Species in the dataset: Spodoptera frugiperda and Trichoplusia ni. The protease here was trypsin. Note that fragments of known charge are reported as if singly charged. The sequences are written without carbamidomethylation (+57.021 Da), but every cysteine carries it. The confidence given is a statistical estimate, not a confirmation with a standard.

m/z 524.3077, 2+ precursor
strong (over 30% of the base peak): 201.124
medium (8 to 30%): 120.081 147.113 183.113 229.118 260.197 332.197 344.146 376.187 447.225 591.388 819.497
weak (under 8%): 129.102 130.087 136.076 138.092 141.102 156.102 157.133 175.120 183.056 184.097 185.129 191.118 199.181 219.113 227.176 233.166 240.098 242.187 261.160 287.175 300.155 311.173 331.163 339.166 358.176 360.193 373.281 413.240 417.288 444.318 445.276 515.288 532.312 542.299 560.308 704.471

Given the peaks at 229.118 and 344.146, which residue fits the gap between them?
The gap comes to 115.028. The residue that fits is aspartate (D), residue mass 115.027.

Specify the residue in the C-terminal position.
Lysine, i.e. K.

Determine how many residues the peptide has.
9 residues.

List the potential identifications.
1. DLDLFALLK (99%)

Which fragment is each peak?
120.081 [immonium F], 129.102 [y1-H2O], 130.087 [y1-NH3], 147.113 [y1], 157.133 [AL-CO internal], 185.129 [AL internal], 191.118 [FA-CO internal], 199.181 [LL-CO internal], 201.124 [a2], 219.113 [FA internal], 227.176 [LL internal], 229.118 [b2], 233.166 [LF-CO internal], 242.187 [y2-H2O], 260.197 [y2], 261.160 [LF internal], 332.197 [LFA internal], 344.146 [b3], 373.281 [y3], 376.187 [DLF internal], 444.318 [y4], 447.225 [DLFA internal], 591.388 [y5], 704.471 [y6], 819.497 [y7]